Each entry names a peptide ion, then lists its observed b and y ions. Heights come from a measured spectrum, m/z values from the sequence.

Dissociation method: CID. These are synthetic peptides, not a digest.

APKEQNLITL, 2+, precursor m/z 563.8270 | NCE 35
169.097	1	b(2)+
233.150	49	y(2)+
297.192	3	b(3)+
346.234	5	y(3)+
391.214	6	b(7)++
426.235	1	b(4)+
447.756	14	b(8)++
459.318	2	y(4)+
498.280	40	b(9)++
528.308	7	y(9)++
554.293	7	b(5)+
573.361	1	y(5)+
668.336	5	b(6)+
701.419	1	y(6)+
781.420	20	b(7)+
830.462	2	y(7)+
894.504	100	b(8)+
958.557	4	y(8)+
995.552	3	b(9)+
1055.609	1	y(9)+

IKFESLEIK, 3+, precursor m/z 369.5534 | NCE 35
147.113	9	y(1)+
195.123	1	y(3)++
195.131	1	b(3)++
242.186	13	b(2)+
251.665	12	y(4)++
260.197	63	y(2)+
295.181	12	y(5)++
303.168	11	b(5)++
359.703	11	y(6)++
359.710	11	b(6)++
389.239	43	y(3)+
389.255	43	b(3)+
424.232	24	b(7)++
433.237	37	y(7)++
480.774	2	b(8)++
497.284	100	y(8)++
502.324	26	y(4)+
518.297	6	b(4)+
589.356	20	y(5)+
605.329	13	b(5)+
718.398	7	y(6)+
718.413	7	b(6)+
847.456	3	b(7)+
865.467	3	y(7)+

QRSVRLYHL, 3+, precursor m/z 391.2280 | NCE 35
132.102	4	y(1)+
135.084	1	y(2)++
143.087	1	b(2)++
236.137	1	b(4)++
269.161	1	y(2)+
273.158	1	y(4)++
285.167	1	b(2)+
314.188	2	b(5)++
351.208	1	y(5)++
370.730	1	b(6)++
400.742	1	y(6)++
432.224	1	y(3)+
444.259	3	y(7)++
452.262	20	b(7)++
471.267	1	b(4)+
520.791	100	b(8)++
545.308	1	y(4)+
627.369	1	b(5)+
701.409	1	y(5)+
740.453	1	b(6)+
887.510	1	y(7)+
903.516	1	b(7)+

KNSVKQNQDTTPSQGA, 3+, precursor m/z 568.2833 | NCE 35
243.145	1	b(2)+
275.135	2	y(3)+
330.177	1	b(3)+
343.203	1	b(6)++
362.167	1	y(4)+
400.225	1	b(7)++
429.246	1	b(4)+
459.220	12	y(5)+
464.254	1	b(8)++
521.767	1	b(9)++
560.267	1	y(6)+
572.291	1	b(10)++
622.815	51	b(11)++
637.802	1	y(12)++
661.315	1	y(7)+
671.341	2	b(12)++
685.399	1	b(6)+
687.336	1	y(13)++
714.857	12	b(13)++
730.852	1	y(14)++
776.342	1	y(8)+
778.887	100	b(14)++
787.874	1	y(15)++
799.442	1	b(7)+
807.398	6	b(15)++
904.401	1	y(9)+
927.501	1	b(8)+
1018.444	1	y(10)+
1042.528	1	b(9)+
1143.575	1	b(10)+
1146.502	1	y(11)+
1244.623	1	b(11)+
1428.708	1	b(13)+

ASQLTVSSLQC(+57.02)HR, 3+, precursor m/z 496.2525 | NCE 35
156.593	1	y(2)++
159.076	4	b(2)+
175.119	3	y(1)+
236.608	1	y(3)++
287.135	6	b(3)+
300.637	1	y(4)++
312.178	2	y(2)+
357.179	3	y(5)++
400.219	12	b(4)+
400.695	12	y(6)++
444.211	46	y(7)++
472.209	15	y(3)+
493.745	1	y(8)++
501.267	1	b(5)+
544.269	40	y(9)++
600.811	100	y(10)++
656.819	12	b(12)++
664.841	79	y(11)++
687.367	2	b(7)+
708.357	13	y(12)++
713.351	14	y(5)+
774.399	1	b(8)+
800.383	1	y(6)+
887.415	1	y(7)+
887.483	1	b(9)+
1200.615	1	y(10)+

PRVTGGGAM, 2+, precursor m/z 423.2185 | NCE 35
150.058	30	y(1)+
221.095	8	y(2)+
254.161	5	b(2)+
256.153	1	b(5)++
278.117	2	y(3)+
284.664	1	b(6)++
313.174	4	b(7)++
335.138	29	y(4)+
348.693	36	b(8)++
353.230	4	b(3)+
374.692	1	y(8)++
392.160	13	y(5)+
454.277	10	b(4)+
493.208	4	y(6)+
511.299	4	b(5)+
568.320	8	b(6)+
592.276	4	y(7)+
625.342	22	b(7)+
696.379	100	b(8)+
748.377	1	y(8)+

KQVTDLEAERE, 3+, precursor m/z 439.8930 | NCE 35
129.084	2	b(2)++
148.060	3	y(1)+
217.106	1	y(3)++
229.142	1	b(4)++
252.624	18	y(4)++
257.161	1	b(2)+
304.162	10	y(2)+
317.146	10	y(5)++
343.198	15	b(6)++
356.229	7	b(3)+
373.688	9	y(6)++
407.719	100	b(7)++
431.201	3	y(7)++
433.204	12	y(3)+
443.237	1	b(8)++
457.277	3	b(4)+
481.725	4	y(8)++
504.241	85	y(4)+
507.759	4	b(9)++
531.259	2	y(9)++
572.304	27	b(5)+
585.809	11	b(10)++
595.288	1	y(10)++
633.284	22	y(5)+
685.388	27	b(6)+
746.368	1	y(6)+
814.430	13	b(7)+
861.395	1	y(7)+
885.468	1	b(8)+

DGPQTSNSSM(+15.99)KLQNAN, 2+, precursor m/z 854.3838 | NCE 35
270.108	1	b(3)+
318.141	21	y(3)+
398.167	10	b(4)+
446.199	25	y(4)+
499.215	10	b(5)+
559.283	12	y(5)+
575.246	2	b(11)++
586.247	6	b(6)+
605.280	1	y(11)++
631.788	7	b(12)++
687.378	34	y(6)+
695.817	34	b(13)++
700.290	13	b(7)+
719.833	1	y(13)++
752.838	70	b(14)++
768.360	49	y(14)++
787.322	15	b(8)+
796.870	30	y(15)++
834.414	9	y(7)+
874.354	3	b(9)+
921.446	20	y(8)+
1008.478	28	y(9)+
1021.389	17	b(10)+
1122.521	21	y(10)+
1149.484	21	b(11)+
1209.553	32	y(11)+
1262.568	91	b(12)+
1310.600	18	y(12)+
1390.627	100	b(13)+
1438.659	1	y(13)+
1504.670	2	b(14)+
1575.707	1	b(15)+

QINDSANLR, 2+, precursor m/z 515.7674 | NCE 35
175.119	28	y(1)+
237.145	1	y(4)++
242.150	22	b(2)+
288.203	45	y(2)+
338.175	6	y(6)++
356.193	12	b(3)+
395.196	18	y(7)++
402.246	67	y(3)+
451.738	19	y(8)++
471.220	17	b(4)+
473.283	62	y(4)+
558.252	5	b(5)+
560.315	100	y(5)+
629.289	21	b(6)+
675.342	30	y(6)+
743.332	5	b(7)+
789.385	79	y(7)+
856.416	7	b(8)+
902.469	44	y(8)+